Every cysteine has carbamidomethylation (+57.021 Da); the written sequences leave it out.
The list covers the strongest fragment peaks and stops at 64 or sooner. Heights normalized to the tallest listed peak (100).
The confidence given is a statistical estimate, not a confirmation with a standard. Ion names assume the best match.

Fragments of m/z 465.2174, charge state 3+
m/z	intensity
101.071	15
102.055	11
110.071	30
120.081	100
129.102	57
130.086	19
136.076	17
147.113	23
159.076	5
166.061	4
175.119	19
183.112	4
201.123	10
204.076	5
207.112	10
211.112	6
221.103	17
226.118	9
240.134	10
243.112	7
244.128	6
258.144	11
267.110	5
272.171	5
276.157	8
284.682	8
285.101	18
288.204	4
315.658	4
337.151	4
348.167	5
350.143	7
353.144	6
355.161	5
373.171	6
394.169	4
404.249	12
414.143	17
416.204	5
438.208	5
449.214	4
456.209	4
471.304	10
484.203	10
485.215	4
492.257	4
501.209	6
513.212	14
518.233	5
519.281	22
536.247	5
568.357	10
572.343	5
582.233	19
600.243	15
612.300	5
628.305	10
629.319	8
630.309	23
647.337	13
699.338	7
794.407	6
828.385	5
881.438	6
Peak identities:
y1 +K 147.11
y2 +E 276.16
y3 +K 404.25
y4 +D 519.28
y5 +Q 647.34
y6 +F 794.41
y7 +S 881.44
y10 3+ +HEV 416.20
b2 +M(ox)H 285.10
b3 +E 414.14
b4 +V 513.21
b5 +S 600.24
y1-H2O 129.10
y1-NH3 130.09
y2-H2O 258.14
y5-H2O 629.32
y5-NH3 630.31
y5-NH3 2+ 315.66
b2-CH4SO 221.10
b3-CH4SO 350.14
b4-CH4SO 449.21
b5-CH4SO 536.25
b5-H2O 582.23
a4 485.22
internal DK 244.13
internal HE 267.11
internal DKE-H2O 355.16
internal DKE 373.17
immonium Q 101.07
immonium E 102.06
immonium H 110.07
immonium F 120.08
Likeliest peptide: M(ox)HEVSFQDKEK
Match probability: 0.99
Molecular formula: C59H92N16O21S | Theoretical neutral mass: 1392.6344 Da | Mass error: -2.9 ppm | Matched intensity: 70% | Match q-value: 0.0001 | Taxon: Homo sapiens | Order not fixed by the main ion series: none

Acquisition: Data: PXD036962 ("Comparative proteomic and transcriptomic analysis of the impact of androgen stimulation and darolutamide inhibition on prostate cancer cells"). Source organism: Homo sapiens. Digestion enzyme: trypsin. How were the spectra acquired? On Q Exactive Plus, using HCD.